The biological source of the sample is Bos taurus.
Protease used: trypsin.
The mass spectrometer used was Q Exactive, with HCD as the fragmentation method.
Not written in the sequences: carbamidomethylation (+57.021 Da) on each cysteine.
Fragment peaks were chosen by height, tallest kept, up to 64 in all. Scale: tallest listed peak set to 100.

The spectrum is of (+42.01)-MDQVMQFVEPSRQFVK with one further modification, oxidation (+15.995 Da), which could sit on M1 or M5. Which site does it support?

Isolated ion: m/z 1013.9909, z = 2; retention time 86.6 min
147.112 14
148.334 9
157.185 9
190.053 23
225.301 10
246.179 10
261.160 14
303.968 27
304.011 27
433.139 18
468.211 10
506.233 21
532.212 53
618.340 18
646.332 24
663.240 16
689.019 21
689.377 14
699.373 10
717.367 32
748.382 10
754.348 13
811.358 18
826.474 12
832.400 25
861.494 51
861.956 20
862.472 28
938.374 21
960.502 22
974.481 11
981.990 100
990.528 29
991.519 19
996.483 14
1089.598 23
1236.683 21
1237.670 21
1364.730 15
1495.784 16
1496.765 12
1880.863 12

The evidence from b1 at 190.053, b4 at 532.212 and y14++ at 861.956 fits M1 and not M5. It is on M1, making the peptide (+42.01)-M(+15.99)DQVMQFVEPSRQFVK.

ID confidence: near certain
Annotation:
147.112: y1 +K
246.179: y2 +V
861.494: y7
990.528: y8 +E
1089.598: y9 +V
1236.683: y10 +F
1364.730: y11 +Q
1495.784: y12 +M
748.382: y12++
861.956: y14++ +QV
190.053: b1 +(+42.01)-M(+15.99)
433.139: b3 +DQ
532.212: b4 +V
663.240: b5 +M
938.374: b7 +QF
1880.863: b15
468.211: b4-CH4SO
981.990: precursor-CH4SO++